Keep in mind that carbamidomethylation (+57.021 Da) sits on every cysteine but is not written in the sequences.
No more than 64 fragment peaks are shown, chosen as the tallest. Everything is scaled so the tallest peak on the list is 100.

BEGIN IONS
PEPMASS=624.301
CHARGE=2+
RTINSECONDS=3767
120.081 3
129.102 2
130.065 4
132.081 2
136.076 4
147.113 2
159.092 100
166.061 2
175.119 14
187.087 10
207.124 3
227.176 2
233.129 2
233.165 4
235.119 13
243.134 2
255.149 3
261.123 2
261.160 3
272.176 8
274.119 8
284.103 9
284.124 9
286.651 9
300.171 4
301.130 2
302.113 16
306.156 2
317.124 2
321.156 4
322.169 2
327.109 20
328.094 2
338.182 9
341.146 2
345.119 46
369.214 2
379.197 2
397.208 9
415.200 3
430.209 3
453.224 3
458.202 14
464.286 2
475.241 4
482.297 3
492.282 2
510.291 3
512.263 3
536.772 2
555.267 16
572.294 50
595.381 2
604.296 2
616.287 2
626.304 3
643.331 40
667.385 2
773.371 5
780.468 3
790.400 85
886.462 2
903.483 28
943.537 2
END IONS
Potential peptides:
1. [Carbamyl]-DWLFAPHYR (0.99)
Modified residues: carbamylation on the N-terminus; Formula: C60H78N16O14; Monoisotopic mass: 1246.5883 Da; Matched intensity: 80%; Cleavages seen: 7 of 8; Taxon: Homo sapiens; Order not shown by the fragments: D1-W2
Assignments: {"W immonium": 159.092, "y6": 790.400, "y4": 572.294, "b2": 345.119, "y5": 643.331, "y7": 903.483, "b2-H2O": 327.109, "y4-NH3": 555.267, "b3": 458.202, "y1": 175.119, "PH internal": 235.119, "y4^2": 286.651, "y2": 338.182, "WL-CO internal": 272.176, "y3": 475.241, "Y immonium": 136.076, "LF-CO internal": 233.165, "y2-NH3": 321.156, "WL internal": 300.171, "y5-NH3": 626.304, "LF internal": 261.160, "PH-CO internal": 207.124, "F immonium": 120.081, "a3": 430.209, "FAPH internal": 453.224, "HY internal": 301.130, "a2": 317.124, "y7-NH3": 886.462, "APH internal": 306.156, "y8-NH3^2": 536.772, "y5^2": 322.169}

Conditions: Material from Homo sapiens was analysed. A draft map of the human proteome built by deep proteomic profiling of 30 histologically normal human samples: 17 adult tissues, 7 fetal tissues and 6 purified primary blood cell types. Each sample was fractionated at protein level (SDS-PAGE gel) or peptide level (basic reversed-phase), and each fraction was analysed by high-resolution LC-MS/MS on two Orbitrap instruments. Conditions of this sample: clinical group: histologically normal; time: adult; material: CD4+ T cells; extract: basic reversed-phase peptide fractionation; method: basic reversed-phase fractionation, LTQ Orbitrap Elite; fraction: 15. The peptides result from digestion with trypsin. Acquired with HCD fragmentation.